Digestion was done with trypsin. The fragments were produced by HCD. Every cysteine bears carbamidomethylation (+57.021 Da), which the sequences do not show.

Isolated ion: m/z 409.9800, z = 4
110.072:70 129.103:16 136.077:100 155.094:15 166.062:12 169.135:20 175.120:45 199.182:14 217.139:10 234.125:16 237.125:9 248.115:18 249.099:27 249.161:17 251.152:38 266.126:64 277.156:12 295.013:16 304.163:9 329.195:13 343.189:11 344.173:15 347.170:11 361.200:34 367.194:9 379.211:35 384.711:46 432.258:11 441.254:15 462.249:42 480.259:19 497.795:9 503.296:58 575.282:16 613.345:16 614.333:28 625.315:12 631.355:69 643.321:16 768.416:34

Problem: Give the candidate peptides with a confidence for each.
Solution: HQITYLIHQAKER
Confidence in the match: very strong, 99%

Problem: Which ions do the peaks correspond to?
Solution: 110.072 -> imm. H; 136.077 -> imm. Y; 175.120 -> y_1; 248.115 -> b_2-H2O; 249.099 -> b_2-NH3; 249.161 -> internal YL-CO; 251.152 -> internal IH; 266.126 -> b_2; 277.156 -> internal YL; 304.163 -> y_2; 361.200 -> b_3-H2O; 379.211 -> b_3; 384.711 -> y_6^2; 432.258 -> y_3; 441.254 -> y_7^2; 462.249 -> b_4-H2O; 480.259 -> b_4; 497.795 -> y_8^2; 503.296 -> y_4; 613.345 -> y_5-H2O; 614.333 -> y_5-NH3; 625.315 -> b_5-H2O; 631.355 -> y_5; 643.321 -> b_5; 768.416 -> y_6

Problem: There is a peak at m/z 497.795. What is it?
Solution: The annotation at m/z 497.795 is y_8^2, which stands for the last 8 residues (LIHQAKER), charge 2+.

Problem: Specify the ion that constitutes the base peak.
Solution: You are looking at imm. Y at m/z 136.077, which corresponds to the immonium ion of tyrosine.

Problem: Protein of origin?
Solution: Proline-rich protein PRCC (PRCC, Q92733), residues 455 to 467.